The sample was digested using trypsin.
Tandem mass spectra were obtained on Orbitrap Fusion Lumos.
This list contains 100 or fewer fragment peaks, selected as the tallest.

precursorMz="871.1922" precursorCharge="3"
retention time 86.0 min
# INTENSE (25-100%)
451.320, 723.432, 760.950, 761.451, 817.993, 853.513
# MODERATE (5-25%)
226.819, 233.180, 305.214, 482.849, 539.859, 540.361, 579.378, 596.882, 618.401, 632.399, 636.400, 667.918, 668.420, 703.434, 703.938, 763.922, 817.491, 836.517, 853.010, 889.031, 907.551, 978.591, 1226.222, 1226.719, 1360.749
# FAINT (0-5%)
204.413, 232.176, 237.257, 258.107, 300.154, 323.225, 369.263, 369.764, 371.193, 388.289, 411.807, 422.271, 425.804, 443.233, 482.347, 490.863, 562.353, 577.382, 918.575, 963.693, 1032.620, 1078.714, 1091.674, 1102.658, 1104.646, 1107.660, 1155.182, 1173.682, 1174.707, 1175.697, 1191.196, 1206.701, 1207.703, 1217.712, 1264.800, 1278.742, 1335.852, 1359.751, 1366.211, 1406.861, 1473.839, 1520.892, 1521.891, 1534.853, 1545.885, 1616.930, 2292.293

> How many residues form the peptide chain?
17 residues.

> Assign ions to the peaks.
258.107 [internal-AAD]; 300.154 [internal-ADL]; 305.214 [tag ion]; 369.263 [b(1)++]; 371.193 [internal-AADL]; 425.804 [b(2)++]; 451.320 [y(1)]; 482.347 [b(3)++]; 539.859 [b(4)++]; 540.361 [b(4)++ isotope]; 562.353 [y(2)-NH3]; 579.378 [y(2)]; 596.882 [b(5)++]; 632.399 [b(6)++]; 636.400 [y(3)]; 667.918 [b(7)++]; 668.420 [b(7)++ isotope]; 703.434 [b(8)++]; 703.938 [b(8)++ isotope]; 723.432 [y(4)]; 760.950 [b(9)++]; 761.451 [b(9)++ isotope]; 817.491 [b(10)++]; 836.517 [y(5)]; 853.010 [b(11)++]; 853.513 [b(11)++ isotope]; 907.551 [y(6)]; 963.693 [b(3)]; 978.591 [y(7)]; 1078.714 [b(4)]; 1091.674 [y(8)]; 1206.701 [y(9)]; 1207.703 [y(9) isotope]; 1520.892 [b(9)]

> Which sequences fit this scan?
[TMTpro]-K[TMTpro]LLDNAAADLAAISGQK[TMTpro]
Confidence: almost certain, 99%

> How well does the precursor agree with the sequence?
Compared with the calculated m/z (871.1915), the error amounts to +0.8 ppm.